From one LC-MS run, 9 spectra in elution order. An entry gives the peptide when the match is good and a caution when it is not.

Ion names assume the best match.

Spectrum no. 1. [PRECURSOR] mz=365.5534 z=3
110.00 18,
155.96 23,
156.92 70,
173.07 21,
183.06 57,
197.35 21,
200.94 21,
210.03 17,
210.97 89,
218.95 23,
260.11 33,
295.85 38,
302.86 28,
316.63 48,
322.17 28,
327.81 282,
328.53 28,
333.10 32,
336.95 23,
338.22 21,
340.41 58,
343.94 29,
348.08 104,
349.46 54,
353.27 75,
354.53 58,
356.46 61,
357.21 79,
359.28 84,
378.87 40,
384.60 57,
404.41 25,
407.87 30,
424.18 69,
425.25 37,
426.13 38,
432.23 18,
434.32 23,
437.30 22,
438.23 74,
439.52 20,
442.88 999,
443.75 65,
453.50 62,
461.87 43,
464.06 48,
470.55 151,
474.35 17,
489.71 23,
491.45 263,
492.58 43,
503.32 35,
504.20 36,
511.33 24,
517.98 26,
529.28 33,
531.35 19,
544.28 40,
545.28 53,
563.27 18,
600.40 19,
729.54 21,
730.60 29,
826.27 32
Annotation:
155.96  y1+
442.88  y8++
491.45  y9++
327.81  y9+++
210.97  b2+
470.55  b9++
110.00  immonium H
Candidate sequences:
* IPPPLVHGKH 70%

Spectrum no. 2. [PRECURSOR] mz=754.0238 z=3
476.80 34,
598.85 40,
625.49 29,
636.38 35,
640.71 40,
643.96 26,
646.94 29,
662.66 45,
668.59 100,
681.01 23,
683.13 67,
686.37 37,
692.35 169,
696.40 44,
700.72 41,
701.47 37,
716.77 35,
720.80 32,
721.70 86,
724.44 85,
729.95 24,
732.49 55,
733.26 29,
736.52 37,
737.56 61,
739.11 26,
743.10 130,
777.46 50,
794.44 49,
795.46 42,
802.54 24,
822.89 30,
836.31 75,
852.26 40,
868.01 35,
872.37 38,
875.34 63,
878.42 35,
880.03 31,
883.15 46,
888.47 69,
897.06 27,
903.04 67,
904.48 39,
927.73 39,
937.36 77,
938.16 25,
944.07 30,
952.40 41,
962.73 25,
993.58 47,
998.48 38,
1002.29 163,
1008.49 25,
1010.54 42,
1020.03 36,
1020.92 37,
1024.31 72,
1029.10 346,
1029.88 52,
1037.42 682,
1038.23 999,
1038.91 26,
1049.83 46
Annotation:
1002.29  b20++
1037.42  b21++
721.70  b15-NH3++
Candidate sequences:
* NPLGDDEASATASKTETSQVAPA 90%

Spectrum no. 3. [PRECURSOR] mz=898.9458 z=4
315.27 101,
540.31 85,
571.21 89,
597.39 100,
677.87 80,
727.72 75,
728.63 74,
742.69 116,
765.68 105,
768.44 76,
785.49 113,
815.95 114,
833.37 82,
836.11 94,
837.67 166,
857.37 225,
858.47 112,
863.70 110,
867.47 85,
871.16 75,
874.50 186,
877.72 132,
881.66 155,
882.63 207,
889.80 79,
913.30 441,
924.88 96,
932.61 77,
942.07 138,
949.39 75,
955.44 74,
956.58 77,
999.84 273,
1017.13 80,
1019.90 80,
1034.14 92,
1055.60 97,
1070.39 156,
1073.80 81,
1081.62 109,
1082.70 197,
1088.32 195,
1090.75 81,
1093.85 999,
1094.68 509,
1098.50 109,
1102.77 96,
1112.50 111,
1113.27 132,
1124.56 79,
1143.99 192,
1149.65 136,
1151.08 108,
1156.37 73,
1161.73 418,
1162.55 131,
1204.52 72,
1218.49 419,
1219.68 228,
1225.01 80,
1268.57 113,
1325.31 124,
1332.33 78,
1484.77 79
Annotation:
315.27  y3+
540.31  y6+
597.39  y7+
857.37  y9+
742.69  y15++
1082.70  y22++
1019.90  b21++
1055.60  b22++
1112.50  b23++
765.68  b24+++
999.84  b30+++
1093.85  b34+++
768.44  b9-H2O+
858.47  y9+ 13C
Candidate sequences:
* SLDGAAAAESTDRSPRPTSAPAIAQSQVMEGPGAPAK 90%

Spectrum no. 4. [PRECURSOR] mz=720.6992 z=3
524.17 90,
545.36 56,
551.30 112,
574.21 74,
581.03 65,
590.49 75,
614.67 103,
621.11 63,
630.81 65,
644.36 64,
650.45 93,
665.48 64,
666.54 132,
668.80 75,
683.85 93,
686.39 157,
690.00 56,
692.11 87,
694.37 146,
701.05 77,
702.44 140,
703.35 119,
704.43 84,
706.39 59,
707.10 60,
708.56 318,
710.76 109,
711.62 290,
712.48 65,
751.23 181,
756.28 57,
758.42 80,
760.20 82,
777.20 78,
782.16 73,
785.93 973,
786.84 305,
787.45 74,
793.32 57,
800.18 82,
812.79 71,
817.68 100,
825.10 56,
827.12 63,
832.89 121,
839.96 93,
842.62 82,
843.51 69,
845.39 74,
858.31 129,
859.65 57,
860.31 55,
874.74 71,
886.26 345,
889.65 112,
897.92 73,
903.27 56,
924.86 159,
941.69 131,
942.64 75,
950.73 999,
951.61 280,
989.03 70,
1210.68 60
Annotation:
614.67  y10++
650.45  y11++
701.05  y12++
524.17  b10++
710.76  b13++
886.26  b16++
941.69  b17-H2O++ or y17-H2O++
950.73  y17++ or b17++
Candidate sequences:
* IFSSLVLTADVC[Carbamidomethyl]NVDHQNK 90%

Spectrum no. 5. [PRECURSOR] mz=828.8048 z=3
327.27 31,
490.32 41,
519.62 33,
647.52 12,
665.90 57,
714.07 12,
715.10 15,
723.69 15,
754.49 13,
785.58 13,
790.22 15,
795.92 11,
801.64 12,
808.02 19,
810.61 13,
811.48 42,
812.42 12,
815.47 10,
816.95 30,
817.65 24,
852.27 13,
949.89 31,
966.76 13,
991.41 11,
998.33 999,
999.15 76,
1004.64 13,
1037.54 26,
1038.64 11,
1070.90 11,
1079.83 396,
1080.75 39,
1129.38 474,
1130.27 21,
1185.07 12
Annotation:
949.89  y18++
998.33  y19++
665.90  y19+++
1079.83  y20++
1129.38  y21++
327.27  b3+
490.32  b4+
811.48  y7-H2O+
812.42  y7-H2O+ 13C
Candidate sequences:
* VQVYPPVGAM[Oxidation]SAPTQLQLSLLKK 90%

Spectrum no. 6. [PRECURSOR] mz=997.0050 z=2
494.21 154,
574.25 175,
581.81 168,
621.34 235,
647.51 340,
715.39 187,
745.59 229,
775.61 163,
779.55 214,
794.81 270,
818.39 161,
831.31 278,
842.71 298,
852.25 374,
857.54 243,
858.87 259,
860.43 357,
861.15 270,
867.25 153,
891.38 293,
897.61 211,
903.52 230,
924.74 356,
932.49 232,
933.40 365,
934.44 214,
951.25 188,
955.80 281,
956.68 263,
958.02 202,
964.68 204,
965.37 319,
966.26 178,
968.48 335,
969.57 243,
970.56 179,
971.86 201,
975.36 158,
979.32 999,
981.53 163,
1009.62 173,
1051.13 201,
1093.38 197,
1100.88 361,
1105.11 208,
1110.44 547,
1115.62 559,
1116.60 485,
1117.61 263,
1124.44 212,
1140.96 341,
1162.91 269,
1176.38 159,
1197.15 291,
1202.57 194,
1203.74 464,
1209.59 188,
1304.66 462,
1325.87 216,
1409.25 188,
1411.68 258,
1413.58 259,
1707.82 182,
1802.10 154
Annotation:
903.52  y8+
1115.62  y10+
1202.57  y11+
975.36  b10+
860.43  b9-H2O+
1116.60  y10+ 13C
Candidate sequences:
* LGTASM[Oxidation]LTSPDGPFINLSR 70%

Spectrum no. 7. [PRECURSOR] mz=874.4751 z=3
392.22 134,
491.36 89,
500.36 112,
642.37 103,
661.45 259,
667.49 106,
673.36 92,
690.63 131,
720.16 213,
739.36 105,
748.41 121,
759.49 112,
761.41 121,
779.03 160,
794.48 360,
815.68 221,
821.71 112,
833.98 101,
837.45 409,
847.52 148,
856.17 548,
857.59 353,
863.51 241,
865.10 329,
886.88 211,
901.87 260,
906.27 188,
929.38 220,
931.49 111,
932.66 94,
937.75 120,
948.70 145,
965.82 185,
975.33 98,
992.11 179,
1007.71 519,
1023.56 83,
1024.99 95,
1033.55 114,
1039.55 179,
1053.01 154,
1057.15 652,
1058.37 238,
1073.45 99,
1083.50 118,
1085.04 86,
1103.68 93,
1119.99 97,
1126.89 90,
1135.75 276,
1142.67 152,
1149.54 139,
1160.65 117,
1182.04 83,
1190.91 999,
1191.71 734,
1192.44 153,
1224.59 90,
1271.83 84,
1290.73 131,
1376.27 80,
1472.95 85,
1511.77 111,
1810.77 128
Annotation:
761.41  y6+
1135.75  y10+
837.45  y16++
901.87  y17++
1007.71  y19++
1057.15  y20++
1190.91  y23++
948.70  b9+
794.48  b16++
1039.55  b21++
1103.68  b22++
1224.59  b24++
642.37  y5-H2O+
929.38  y8-H2O+
392.22  b4-H2O+
491.36  b5-H2O+
931.49  b19++ or b9-NH3+
Candidate sequences:
* QLPAVVVLKPGGDVLTSDATDEIQR 90%

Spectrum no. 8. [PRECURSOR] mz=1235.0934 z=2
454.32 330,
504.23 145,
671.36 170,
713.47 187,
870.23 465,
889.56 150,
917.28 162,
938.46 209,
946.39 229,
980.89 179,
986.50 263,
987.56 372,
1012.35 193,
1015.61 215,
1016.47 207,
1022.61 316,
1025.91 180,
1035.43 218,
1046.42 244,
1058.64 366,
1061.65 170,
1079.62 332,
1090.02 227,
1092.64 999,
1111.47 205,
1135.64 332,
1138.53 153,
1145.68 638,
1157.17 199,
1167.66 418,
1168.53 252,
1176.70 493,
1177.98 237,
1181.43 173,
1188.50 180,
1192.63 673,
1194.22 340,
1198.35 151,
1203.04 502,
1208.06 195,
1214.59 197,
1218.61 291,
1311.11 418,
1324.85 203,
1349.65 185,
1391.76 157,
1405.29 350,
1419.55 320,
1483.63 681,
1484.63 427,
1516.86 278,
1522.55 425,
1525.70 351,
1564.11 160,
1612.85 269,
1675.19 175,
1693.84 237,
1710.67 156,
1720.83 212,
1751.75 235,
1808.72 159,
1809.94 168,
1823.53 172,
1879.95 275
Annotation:
889.56  y9+
986.50  y10+
1092.64  y21++
1157.17  y22++
1015.61  b10+
1483.63  b14+
1693.84  b16+
1808.72  b17+
1176.70  b23++
987.56  a10+
1484.63  b14+ 13C
Candidate sequences:
* GVEPSTEDLSAHM[Oxidation]LPLDSQGASLV 90%

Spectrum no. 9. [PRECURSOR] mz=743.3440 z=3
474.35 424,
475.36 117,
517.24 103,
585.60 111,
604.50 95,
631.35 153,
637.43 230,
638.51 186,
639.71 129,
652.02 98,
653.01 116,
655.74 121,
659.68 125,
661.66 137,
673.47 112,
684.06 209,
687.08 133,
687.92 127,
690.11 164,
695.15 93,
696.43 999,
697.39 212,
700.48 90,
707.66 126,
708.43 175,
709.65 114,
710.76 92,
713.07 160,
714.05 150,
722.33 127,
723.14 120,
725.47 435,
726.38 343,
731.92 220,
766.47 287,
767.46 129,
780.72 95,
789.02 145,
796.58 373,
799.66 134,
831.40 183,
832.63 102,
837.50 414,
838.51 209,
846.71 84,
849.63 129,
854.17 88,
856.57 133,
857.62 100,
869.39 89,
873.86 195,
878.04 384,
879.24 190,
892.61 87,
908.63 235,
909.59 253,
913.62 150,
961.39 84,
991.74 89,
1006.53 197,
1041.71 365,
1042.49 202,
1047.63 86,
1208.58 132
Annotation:
474.35  y4+
637.43  y5+
766.47  y6+
837.50  y7+
908.63  y8+
799.66  y14++
856.57  y15++
517.24  b5+
631.35  b6+
604.50  b11++
696.43  b13++
731.92  b14++
796.58  b15++
878.04  b16++
1041.71  b19++
475.36  y4+ 13C
767.46  y6+ 13C
838.51  y7+ 13C
Candidate sequences:
* GC[Carbamidomethyl]DALNSSLEC[Carbamidomethyl]LAAEYPMVK 90%

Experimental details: The sample was taken from Rattus norvegicus. The study asks how elevated intraocular pressure changes the retina proteome in a rat model of glaucoma. Ocular hypertension was induced in male retired breeder Brown Norway rats by hypertonic saline injection into an episcleral vein, and retinae were collected three weeks later. These were compared with normotensive control retinae by label-free shotgun proteomics, with selected proteins verified by targeted PRM. Sample details: strain: Brown Norway; material: retina; health: ocular hypertension; treatment: hypertonic saline episcleral vein injection; time: 3 weeks after ocular hypertension. The digestion used trypsin. The instrument used was LTQ Orbitrap Velos. MS2 resolution: low (0.5 m/z tolerance).